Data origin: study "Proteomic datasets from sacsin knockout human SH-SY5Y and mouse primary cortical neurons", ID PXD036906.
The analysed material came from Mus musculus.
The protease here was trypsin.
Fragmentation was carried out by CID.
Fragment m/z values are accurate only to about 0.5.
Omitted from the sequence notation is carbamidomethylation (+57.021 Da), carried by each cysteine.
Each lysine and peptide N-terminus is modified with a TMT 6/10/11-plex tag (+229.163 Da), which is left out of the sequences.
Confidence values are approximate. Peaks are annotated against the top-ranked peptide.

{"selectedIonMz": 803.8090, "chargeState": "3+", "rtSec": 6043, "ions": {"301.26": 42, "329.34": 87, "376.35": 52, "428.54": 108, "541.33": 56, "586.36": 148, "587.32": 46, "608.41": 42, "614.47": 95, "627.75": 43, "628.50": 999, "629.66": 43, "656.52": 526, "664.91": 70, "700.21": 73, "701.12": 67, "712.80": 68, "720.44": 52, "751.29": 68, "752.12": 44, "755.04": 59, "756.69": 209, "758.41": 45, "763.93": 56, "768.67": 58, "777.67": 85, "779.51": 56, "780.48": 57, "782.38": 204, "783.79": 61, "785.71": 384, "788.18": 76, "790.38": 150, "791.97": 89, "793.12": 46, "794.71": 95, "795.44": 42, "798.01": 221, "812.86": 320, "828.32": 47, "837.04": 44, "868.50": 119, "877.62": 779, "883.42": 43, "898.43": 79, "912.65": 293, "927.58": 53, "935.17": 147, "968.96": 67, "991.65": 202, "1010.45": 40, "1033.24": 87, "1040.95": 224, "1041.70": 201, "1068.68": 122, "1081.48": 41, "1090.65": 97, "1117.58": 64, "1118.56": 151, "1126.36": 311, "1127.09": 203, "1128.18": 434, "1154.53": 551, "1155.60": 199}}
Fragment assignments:
mz,ion
329.34,b1
428.54,b2
586.36,y5
587.32,y5+i
628.50,b7(2+) or a4
656.52,b4
756.69,y12(2+)
785.71,b5
794.71,y7-18
798.01,precursor-18(3+)
812.86,y7 or y13(2+)
877.62,y14(2+)
912.65,b13(2+)
935.17,y15(2+)
991.65,y16(2+)
1033.24,b15(2+)
1068.68,b16(2+)
1118.56,b17(2+)
1154.53,y11
1155.60,y11+i
Rank 1: VVLDEIKPSSAPELQAVR
Assignment confidence: 0.99
Lower-ranked matches: none in contention
Mods: only the fixed ones
Elemental formula: C102[13C]8H187N25[15N]2O32
Mass error: +0.3 ppm
Share of listed intensity explained: 59%
Cleavages seen: 11 of 17
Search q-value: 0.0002
Protein: Coatomer subunit epsilon (Cope, O89079)
Protein positions: 68-85
Neutral mass: 2408.405 Da
Order not fixed by the main ion series: P8-E13, L14-Q15